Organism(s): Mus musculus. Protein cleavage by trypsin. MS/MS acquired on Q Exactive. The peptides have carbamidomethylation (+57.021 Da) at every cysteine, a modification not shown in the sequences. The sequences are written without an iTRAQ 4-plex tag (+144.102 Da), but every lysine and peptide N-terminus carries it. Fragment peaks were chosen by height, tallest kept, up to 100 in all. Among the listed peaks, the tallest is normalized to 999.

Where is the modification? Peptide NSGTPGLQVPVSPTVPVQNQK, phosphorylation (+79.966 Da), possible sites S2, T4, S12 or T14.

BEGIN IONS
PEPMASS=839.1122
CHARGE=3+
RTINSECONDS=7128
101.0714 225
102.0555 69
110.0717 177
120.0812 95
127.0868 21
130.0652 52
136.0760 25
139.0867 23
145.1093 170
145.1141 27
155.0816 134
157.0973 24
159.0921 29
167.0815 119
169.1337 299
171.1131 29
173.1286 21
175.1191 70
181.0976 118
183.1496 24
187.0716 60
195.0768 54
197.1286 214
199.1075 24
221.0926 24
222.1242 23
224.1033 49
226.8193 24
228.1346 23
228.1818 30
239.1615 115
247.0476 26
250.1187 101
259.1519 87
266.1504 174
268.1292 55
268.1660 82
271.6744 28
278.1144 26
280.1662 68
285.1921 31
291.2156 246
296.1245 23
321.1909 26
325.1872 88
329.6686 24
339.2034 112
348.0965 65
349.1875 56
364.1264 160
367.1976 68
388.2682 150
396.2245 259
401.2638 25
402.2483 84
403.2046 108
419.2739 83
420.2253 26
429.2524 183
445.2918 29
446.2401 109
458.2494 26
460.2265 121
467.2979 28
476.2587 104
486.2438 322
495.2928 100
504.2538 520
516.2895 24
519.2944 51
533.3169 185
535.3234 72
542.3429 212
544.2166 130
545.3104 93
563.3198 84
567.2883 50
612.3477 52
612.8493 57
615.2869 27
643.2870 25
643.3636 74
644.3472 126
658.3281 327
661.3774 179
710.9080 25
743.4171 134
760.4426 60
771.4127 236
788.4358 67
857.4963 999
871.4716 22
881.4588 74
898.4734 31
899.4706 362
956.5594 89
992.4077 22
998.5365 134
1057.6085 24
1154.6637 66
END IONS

There is a fit between y8 at 1057.6085 and y9 at 1154.6637 and S12, and none between y8 at 1057.6085 and y9 at 1154.6637 and T14. The fragment evidence, b4 at 504.2538, b6 at 658.3281 and b8 at 899.4706, agrees with S12 but not with T4. The ion evidence from b4 at 504.2538, b6 at 658.3281 and b8 at 899.4706 matches a modified S12 and not a modification on S2. The position is S12, as in NSGTPGLQVPVS[+79.9663]PTVPVQNQK.

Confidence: 0.99
Peak labels:
ion	m/z
immonium Q	101.0714
internal PG-CO	127.0868
cleaved tag	145.1093
internal PG	155.0816
internal VP-CO	169.1337
internal GL	171.1131
internal TP-H2O	181.0976
internal VP	197.1286
internal TP	199.1075
internal QV	228.1346
b1	259.1519
internal PGL	268.1660
y1	291.2156
internal QVP	325.1872
internal PVS[+79.9663]	364.1264
internal PGLQ	396.2245
y2-H2O	401.2638
y2-NH3	402.2483
b3	403.2046
y2	419.2739
y6^2	429.2524
a4	476.2587
b4-H2O	486.2438
internal PGLQV	495.2928
b4	504.2538
y3-NH3	516.2895
y3	533.3169
internal PVQNQ	567.2883
y10-H3PO4^2	612.3477
y10-H3PO4^2 iso1	612.8493
y4-H2O	643.3636
y4-NH3	644.3472
b6	658.3281
y4	661.3774
y5-NH3	743.4171
y5	760.4426
b7	771.4127
y6	857.4963
a8	871.4716
b8-H2O	881.4588
b8	899.4706
y7	956.5594
b9	998.5365
y8	1057.6085
y9	1154.6637